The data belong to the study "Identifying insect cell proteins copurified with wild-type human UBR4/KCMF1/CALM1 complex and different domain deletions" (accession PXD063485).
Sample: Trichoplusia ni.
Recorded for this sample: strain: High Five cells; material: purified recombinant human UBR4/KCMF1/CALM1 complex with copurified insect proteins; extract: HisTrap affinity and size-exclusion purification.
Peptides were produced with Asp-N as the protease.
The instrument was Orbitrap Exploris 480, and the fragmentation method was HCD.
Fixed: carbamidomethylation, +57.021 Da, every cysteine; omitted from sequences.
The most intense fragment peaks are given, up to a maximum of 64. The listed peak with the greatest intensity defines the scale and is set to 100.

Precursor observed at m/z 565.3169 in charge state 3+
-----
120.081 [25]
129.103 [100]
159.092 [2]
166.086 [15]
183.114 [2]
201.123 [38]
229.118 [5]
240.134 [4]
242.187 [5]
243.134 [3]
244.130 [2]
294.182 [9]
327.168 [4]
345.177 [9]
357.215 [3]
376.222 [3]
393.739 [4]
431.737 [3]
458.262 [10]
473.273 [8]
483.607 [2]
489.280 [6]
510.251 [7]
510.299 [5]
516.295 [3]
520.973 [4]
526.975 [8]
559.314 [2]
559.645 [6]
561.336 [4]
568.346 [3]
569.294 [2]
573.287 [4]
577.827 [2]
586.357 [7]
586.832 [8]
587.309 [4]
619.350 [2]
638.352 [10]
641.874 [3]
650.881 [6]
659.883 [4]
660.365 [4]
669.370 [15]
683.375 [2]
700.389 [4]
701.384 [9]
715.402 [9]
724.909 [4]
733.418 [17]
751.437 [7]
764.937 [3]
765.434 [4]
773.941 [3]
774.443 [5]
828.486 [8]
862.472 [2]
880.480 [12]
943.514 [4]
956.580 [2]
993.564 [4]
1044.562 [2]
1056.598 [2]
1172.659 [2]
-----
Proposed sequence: DLKTDKIEIKSEKF (0.99)
Modified residues: none | Calculated monoisotopic mass: 1692.9298 Da | Matched intensity: 56% | Backbone bonds with an ion: 11 of 13 | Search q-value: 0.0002 | Taxon: Trichoplusia ni | Measured neutral mass: 1692.929 Da
Peak assignments:
ion	m/z
y1 +F	166.086
y2 +K	294.182
y5 +KSE	638.352
y6 +I	751.437
y6 2+	376.222
y7 +E	880.480
y8 +I	993.564
y9 2+ +K	561.336
y11 2+ +TD	669.370
y12 2+ +K	733.418
y12 3+	489.280
y13 3+ +L	526.975
b2 +DL	229.118
b3 +K	357.215
b4 +T	458.262
b5 +D	573.287
b6 +K	701.384
b8 +IE	943.514
b9 +I	1056.598
b13 2+	764.937
y7-H2O	862.472
y7-H2O 2+	431.737
y11-H2O 2+	660.365
y12-NH3 2+	724.909
b6-H2O	683.375
a2	201.123
precursor-H2O 3+	559.314
precursor-NH3 3+	559.645
int(LK)	242.187
int(IE)	243.134
int(DK)	244.130
int(KTD-H2O)	327.168
int(KTD)	345.177
int(KTDK)	473.273
immonium F	120.081
b13 2+ 13C	765.434